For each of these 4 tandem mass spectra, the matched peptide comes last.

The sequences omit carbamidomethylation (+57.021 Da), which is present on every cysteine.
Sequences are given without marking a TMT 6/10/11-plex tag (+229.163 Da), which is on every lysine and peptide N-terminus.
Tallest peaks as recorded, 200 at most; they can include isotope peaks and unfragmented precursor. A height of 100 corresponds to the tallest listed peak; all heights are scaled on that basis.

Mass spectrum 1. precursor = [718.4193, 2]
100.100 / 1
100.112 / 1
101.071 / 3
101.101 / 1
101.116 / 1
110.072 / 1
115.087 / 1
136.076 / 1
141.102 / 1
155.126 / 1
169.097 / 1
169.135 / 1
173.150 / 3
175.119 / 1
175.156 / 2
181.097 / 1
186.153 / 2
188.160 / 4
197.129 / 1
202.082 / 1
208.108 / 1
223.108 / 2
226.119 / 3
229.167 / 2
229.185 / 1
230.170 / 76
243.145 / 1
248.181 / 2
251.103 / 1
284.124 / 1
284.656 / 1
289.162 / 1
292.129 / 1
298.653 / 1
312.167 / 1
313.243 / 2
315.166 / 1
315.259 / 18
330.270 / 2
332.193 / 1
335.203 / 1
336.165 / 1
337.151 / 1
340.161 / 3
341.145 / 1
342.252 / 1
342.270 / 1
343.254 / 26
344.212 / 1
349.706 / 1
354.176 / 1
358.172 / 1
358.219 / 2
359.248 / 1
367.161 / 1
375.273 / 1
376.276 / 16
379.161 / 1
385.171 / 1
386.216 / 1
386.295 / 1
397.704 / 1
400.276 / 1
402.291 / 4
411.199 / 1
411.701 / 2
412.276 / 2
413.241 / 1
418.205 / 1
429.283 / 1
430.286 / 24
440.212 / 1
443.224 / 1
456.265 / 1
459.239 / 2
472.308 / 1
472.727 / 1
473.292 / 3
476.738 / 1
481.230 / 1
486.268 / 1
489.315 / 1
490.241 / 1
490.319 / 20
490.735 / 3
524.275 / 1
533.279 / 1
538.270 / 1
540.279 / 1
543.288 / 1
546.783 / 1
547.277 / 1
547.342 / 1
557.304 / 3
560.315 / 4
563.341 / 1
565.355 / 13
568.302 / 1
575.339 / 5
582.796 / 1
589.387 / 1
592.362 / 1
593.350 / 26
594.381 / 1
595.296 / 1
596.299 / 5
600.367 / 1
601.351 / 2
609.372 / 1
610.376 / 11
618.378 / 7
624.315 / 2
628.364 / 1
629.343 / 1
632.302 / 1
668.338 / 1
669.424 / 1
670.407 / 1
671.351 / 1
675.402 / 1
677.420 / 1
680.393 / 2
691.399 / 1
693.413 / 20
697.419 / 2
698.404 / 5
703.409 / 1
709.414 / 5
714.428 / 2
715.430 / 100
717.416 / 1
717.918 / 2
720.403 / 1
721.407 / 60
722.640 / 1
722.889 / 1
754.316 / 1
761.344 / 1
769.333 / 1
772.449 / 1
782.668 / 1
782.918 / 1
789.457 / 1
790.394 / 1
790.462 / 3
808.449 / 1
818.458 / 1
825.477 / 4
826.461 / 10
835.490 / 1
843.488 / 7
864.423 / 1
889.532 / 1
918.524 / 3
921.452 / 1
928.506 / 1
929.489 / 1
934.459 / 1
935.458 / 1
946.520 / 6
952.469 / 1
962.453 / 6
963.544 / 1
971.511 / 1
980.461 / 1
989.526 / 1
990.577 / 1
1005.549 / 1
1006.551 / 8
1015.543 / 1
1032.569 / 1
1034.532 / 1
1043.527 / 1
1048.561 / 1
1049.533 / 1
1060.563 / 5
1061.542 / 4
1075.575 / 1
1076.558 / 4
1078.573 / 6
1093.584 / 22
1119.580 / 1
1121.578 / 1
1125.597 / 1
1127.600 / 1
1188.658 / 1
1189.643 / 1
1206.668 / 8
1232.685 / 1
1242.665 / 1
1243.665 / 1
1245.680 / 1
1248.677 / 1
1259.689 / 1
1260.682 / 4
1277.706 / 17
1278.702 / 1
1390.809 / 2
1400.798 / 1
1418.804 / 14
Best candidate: LSYQPQNK
Probability correct: 99%
Ions assigned: immonium Q at 101.071; immonium Y at 136.076; int. SY-CO at 223.108; int. QP at 226.119; whole tag at 230.170; int. SY at 251.103; int. YQ at 292.129; a1 at 315.259; int. PQN at 340.161; b1 at 343.254; y4-NH3^2+ at 349.706; int. QPQ at 354.176; y4^2+ at 358.219; y1-NH3 at 359.248; y1 at 376.276; int. SYQ at 379.161; a2 at 402.291; b2-H2O at 412.276; b2 at 430.286; y2-H2O at 472.308; y2-NH3 at 473.292; y2 at 490.319; a3 at 565.355; b3-H2O at 575.339; b3 at 593.350; y3-H2O at 600.367; y3-NH3 at 601.351; y3 at 618.378; a4 at 693.413; y4-H2O at 697.419; y4-NH3 at 698.404; p-H2O^2+ at 709.414; y4 at 715.430; b4 at 721.407; a5 at 790.462; b5 at 818.458; y5-NH3 at 826.461; y5 at 843.488; a6 at 918.524; b6-H2O at 928.506; b6-NH3 at 929.489; b6 at 946.520; y6-NH3 at 989.526; y6 at 1006.551; a7 at 1032.569; b7-NH3 at 1043.527; b7 at 1060.563; y7-H2O at 1075.575; y7-NH3 at 1076.558; y7 at 1093.584

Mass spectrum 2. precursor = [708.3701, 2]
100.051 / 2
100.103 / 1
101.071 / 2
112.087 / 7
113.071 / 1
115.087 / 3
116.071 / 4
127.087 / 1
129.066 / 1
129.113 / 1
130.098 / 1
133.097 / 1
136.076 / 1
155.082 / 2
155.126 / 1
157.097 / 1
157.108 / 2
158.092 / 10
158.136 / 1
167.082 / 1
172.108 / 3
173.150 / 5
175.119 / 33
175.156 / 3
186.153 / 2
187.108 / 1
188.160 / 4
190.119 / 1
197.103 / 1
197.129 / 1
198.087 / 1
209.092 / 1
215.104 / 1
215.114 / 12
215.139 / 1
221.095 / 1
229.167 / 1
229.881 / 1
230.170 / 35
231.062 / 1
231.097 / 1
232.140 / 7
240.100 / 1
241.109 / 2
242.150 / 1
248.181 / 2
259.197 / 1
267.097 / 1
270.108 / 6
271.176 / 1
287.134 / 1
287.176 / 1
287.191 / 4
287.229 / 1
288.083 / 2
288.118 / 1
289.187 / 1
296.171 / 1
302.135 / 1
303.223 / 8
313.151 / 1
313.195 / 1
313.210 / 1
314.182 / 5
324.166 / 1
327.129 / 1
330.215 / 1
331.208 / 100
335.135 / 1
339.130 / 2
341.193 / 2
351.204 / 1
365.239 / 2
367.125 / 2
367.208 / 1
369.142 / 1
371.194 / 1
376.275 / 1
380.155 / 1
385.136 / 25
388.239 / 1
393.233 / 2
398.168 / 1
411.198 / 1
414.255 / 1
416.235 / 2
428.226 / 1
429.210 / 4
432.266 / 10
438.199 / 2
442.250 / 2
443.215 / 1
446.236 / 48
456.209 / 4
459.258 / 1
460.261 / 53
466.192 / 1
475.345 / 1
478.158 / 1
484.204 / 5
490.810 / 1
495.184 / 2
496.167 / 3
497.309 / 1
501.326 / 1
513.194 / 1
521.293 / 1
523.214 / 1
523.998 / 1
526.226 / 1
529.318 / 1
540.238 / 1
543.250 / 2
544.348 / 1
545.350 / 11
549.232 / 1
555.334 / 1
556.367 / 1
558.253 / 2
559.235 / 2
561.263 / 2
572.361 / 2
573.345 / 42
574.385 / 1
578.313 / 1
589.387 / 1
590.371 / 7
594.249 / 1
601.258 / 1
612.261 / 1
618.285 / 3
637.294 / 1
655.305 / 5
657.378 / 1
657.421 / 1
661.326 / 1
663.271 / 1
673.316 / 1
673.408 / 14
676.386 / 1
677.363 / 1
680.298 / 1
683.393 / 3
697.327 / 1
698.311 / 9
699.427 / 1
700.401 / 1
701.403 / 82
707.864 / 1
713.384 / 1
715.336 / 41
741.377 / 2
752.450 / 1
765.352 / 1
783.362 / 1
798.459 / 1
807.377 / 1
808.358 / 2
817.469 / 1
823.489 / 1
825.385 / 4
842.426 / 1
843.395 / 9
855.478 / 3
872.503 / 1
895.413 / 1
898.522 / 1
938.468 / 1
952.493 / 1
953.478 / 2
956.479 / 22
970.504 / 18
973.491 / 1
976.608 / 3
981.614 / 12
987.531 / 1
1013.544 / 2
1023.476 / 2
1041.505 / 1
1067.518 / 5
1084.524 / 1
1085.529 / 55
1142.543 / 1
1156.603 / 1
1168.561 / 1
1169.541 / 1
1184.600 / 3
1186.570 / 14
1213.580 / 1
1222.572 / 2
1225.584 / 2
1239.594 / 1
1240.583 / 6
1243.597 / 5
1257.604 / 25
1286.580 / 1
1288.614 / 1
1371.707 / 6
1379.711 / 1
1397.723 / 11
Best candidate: TEIQPGDDVGR
Probability correct: 99%
Ions assigned: immonium Q at 101.071; immonium R-NH3 at 112.087; int. PG-CO at 127.087; immonium R at 129.113; int. PG at 155.082; int. VG at 157.097; y1-H2O at 157.108; y1-NH3 at 158.092; y1 at 175.119; int. DV-CO at 187.108; int. DV at 215.104; y2-NH3 at 215.114; whole tag at 230.170; int. DD at 231.062; y2 at 232.140; int. IQ at 242.150; int. PGD at 270.108; int. GDD at 288.083; a1 at 303.223; y3-NH3 at 314.182; y3 at 331.208; int. EIQ at 371.194; int. PGDD at 385.136; int. QPGD at 398.168; y4-H2O at 428.226; y4-NH3 at 429.210; a2 at 432.266; b2-H2O at 442.250; y4 at 446.236; b2 at 460.261; int. PGDDV at 484.204; y5-H2O at 543.250; a3 at 545.350; b3-H2O at 555.334; y5 at 561.263; b3 at 573.345; y6-NH3 at 601.258; y6 at 618.285; a4 at 673.408; b4-H2O at 683.393; y7-H2O at 697.327; y7-NH3 at 698.311; b4 at 701.403; y7 at 715.336; b5 at 798.459; y8-H2O at 825.385; y8 at 843.395; b6 at 855.478; y9-H2O at 938.468; b7-H2O at 952.493; b7-NH3 at 953.478; y9 at 956.479; b7 at 970.504; b8-H2O at 1067.518; b8 at 1085.529; a9 at 1156.603; b9 at 1184.600

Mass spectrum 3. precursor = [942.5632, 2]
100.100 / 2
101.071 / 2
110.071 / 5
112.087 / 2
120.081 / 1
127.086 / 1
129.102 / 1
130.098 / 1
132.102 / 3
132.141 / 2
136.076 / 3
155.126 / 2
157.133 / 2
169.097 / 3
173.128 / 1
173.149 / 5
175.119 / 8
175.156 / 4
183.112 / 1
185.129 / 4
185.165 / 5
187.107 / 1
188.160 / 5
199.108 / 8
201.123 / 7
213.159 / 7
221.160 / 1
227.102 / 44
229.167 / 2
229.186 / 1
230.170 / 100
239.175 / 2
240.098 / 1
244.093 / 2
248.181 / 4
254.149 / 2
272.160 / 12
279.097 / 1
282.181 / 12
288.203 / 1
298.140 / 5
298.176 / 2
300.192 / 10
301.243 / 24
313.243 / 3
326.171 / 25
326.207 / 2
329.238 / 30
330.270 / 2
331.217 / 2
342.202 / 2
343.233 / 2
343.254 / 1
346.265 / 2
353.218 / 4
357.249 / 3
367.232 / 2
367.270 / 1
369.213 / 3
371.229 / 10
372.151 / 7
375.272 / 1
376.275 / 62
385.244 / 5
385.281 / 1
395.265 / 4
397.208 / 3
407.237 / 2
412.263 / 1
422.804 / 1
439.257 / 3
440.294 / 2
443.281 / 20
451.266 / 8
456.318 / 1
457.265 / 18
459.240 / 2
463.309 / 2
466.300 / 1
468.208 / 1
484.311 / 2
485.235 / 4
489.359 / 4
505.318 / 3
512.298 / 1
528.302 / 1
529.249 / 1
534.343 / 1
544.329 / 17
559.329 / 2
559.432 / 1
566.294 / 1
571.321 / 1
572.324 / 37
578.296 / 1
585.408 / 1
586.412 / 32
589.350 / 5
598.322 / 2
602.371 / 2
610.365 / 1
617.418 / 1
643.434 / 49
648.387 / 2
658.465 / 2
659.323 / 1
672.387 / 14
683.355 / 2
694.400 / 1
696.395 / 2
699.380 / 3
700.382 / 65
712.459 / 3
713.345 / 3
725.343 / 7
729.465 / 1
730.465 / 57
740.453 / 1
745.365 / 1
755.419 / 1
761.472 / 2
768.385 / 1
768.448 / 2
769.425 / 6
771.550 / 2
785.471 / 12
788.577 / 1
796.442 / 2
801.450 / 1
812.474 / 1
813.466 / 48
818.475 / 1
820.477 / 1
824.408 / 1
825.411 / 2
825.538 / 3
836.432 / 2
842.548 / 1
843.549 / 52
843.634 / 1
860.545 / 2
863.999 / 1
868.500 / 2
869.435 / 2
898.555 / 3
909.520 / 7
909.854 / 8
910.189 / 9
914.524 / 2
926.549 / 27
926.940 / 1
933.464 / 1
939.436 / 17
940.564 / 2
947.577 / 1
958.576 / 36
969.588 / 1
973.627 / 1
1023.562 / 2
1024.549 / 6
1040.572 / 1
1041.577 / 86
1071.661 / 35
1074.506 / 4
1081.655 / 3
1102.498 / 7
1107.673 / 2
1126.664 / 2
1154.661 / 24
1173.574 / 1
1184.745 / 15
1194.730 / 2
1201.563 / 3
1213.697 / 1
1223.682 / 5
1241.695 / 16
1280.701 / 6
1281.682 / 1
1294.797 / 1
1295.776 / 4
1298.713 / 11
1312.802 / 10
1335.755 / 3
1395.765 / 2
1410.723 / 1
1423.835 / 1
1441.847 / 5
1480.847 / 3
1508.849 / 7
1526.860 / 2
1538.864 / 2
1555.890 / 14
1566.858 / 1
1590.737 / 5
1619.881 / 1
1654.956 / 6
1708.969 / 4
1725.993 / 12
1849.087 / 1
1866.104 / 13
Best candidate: VNEQIIDISGPLK
Probability correct: 99%
Ions assigned: immonium Q at 101.071; int. IS-CO at 173.128; int. IS-H2O at 183.112; int. IS at 201.123; whole tag at 230.170; int. NE at 244.093; a1 at 301.243; b1 at 329.238; int. IID at 342.202; int. NEQ at 372.151; y1 at 376.275; b2 at 443.281; int. NEQI at 485.235; y2 at 489.359; a3 at 544.329; b3 at 572.324; y3 at 586.412; y4 at 643.434; y10-NH3^2+ at 648.387; a4 at 672.387; b4-NH3 at 683.355; b4 at 700.382; y5-H2O at 712.459; y5 at 730.465; a5 at 785.471; b5-NH3 at 796.442; b5 at 813.466; y6-H2O at 825.538; y6 at 843.549; a6 at 898.555; b6-NH3 at 909.520; b6 at 926.549; y7-H2O at 940.564; y7 at 958.576; b7-H2O at 1023.562; b7-NH3 at 1024.549; b7 at 1041.577; y8 at 1071.661; a8 at 1126.664; b8 at 1154.661; y9 at 1184.745; a9 at 1213.697; b9-H2O at 1223.682; b9 at 1241.695; b10-H2O at 1280.701; b10-NH3 at 1281.682; y10-H2O at 1294.797; y10-NH3 at 1295.776; b10 at 1298.713; y10 at 1312.802; b11 at 1395.765; y11-H2O at 1423.835; y11 at 1441.847; a12 at 1480.847; b12 at 1508.849; y12-NH3 at 1538.864; y12 at 1555.890

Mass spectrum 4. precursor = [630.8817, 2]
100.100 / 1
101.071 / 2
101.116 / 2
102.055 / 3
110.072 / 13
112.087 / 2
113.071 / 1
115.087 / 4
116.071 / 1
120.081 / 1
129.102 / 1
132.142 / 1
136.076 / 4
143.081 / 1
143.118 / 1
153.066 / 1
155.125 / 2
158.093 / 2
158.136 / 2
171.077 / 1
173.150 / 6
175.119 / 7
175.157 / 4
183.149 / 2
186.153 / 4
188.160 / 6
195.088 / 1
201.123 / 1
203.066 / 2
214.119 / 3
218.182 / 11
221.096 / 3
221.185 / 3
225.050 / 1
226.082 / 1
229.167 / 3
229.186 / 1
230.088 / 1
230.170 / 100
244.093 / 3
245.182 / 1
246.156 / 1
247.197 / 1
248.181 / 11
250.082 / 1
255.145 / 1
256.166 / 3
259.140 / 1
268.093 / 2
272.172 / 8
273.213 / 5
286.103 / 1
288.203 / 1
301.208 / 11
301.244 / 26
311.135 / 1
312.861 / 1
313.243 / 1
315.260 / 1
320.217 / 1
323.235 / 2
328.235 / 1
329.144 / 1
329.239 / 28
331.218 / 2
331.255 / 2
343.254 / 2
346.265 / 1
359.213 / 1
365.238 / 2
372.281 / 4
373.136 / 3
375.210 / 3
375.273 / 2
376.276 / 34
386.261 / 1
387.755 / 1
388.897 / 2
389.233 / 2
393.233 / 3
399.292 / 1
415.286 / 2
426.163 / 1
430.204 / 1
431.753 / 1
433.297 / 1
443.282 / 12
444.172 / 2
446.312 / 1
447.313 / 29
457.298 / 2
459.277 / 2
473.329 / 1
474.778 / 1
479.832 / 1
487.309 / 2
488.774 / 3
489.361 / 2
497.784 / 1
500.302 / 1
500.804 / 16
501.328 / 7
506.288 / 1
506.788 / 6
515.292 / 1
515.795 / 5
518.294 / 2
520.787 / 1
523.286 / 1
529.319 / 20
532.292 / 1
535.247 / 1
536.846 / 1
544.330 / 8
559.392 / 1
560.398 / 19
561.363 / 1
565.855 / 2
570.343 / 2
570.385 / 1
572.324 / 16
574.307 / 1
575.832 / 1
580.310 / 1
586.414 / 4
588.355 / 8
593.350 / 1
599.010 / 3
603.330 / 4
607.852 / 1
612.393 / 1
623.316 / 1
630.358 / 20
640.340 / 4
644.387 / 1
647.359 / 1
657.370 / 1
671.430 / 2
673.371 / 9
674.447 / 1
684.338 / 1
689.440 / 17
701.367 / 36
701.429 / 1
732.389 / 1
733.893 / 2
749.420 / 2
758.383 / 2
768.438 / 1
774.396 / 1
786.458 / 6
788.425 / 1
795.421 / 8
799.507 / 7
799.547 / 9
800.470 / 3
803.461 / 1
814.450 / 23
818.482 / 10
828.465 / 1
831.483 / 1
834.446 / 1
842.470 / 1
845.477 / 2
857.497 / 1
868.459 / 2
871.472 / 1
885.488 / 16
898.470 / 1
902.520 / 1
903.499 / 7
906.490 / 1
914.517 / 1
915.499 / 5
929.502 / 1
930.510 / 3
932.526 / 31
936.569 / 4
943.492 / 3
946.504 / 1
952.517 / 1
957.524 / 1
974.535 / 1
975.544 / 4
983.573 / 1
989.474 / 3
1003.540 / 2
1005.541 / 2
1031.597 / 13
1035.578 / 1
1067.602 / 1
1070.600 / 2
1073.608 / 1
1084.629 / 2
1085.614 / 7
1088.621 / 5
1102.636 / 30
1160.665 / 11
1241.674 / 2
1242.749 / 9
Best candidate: VNEEIAK
Probability correct: 99%
Ions assigned: immonium E at 102.055; whole tag at 230.170; a1 at 301.244; b1 at 329.239; int. NEE at 373.136; y1 at 376.276; a2 at 415.286; b2 at 443.282; y2 at 447.313; a3 at 544.330; y3 at 560.398; b3 at 572.324; y4-H2O at 671.430; a4 at 673.371; b4-NH3 at 684.338; y4 at 689.440; b4 at 701.367; a5 at 786.458; y5-H2O at 800.470; b5 at 814.450; y5 at 818.482; a6 at 857.497; b6-NH3 at 868.459; b6 at 885.488; y6-H2O at 914.517; y6-NH3 at 915.499; y6 at 932.526

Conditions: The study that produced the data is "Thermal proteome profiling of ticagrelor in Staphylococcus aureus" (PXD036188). The specimen is from Staphylococcus aureus. Cells or lysate treated with ticagrelor doses, heated across a temperature range; soluble protein collected, processed by modified SP3, trypsin-digested, TMT-labelled, analysed by shotgun LC-MS/MS on a Q Exactive Orbitrap. Proteins were digested with trypsin. Data were collected on Q Exactive.